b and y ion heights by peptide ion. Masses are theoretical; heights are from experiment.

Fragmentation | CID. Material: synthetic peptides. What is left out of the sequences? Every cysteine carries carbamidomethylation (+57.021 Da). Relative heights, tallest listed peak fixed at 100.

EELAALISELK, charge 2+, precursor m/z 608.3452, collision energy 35
(259.09, 7) [b2]
(260.20, 6) [y2]
(372.18, 5) [b3]
(389.24, 14) [y3]
(443.21, 5) [b4]
(476.27, 86) [y4]
(479.30, 8) [y9²⁺]
(514.25, 7) [b5]
(589.36, 100) [y5]
(627.33, 7) [b6]
(702.44, 65) [y6]
(740.42, 12) [b7]
(773.48, 51) [y7]
(827.45, 6) [b8]
(844.51, 25) [y8]
(956.49, 2) [b9]
(957.60, 14) [y9]
(1069.58, 5) [b10]
(1086.64, 1) [y10]

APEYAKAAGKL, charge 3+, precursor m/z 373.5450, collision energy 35
(169.10, 6) [b2]
(230.15, 6) [y5²⁺]
(317.22, 6) [y3]
(330.67, 3) [b6²⁺]
(388.26, 6) [y4]
(411.25, 19) [y8²⁺]
(459.29, 23) [y5]
(475.77, 90) [y9²⁺]
(494.27, 6) [b10²⁺]
(524.30, 100) [y10²⁺]
(532.24, 3) [b5]
(660.34, 3) [b6]

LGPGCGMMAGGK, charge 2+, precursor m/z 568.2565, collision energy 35
(261.16, 2) [y3]
(332.19, 2) [y4]
(463.23, 2) [y5]
(483.20, 100) [y10²⁺]
(485.22, 2) [b5]
(511.71, 19) [y11²⁺]
(651.30, 6) [y7]
(804.32, 1) [b8]
(811.33, 4) [y8]
(868.35, 3) [y9]
(875.36, 1) [b9]
(965.40, 2) [y10]

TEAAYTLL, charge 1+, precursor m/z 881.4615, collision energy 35
(302.13, 2) [b3]
(373.17, 4) [b4]
(509.30, 9) [y4]
(536.24, 18) [b5]
(580.33, 4) [y5]
(637.28, 29) [b6]
(651.37, 7) [y6]
(750.37, 100) [b7]

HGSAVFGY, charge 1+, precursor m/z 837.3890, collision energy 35
(282.12, 5) [b3]
(353.16, 15) [b4]
(386.17, 12) [y3]
(452.23, 79) [b5]
(485.24, 2) [y4]
(556.28, 3) [y5]
(599.29, 100) [b6]
(643.31, 4) [y6]
(656.32, 83) [b7]
(700.33, 6) [y7]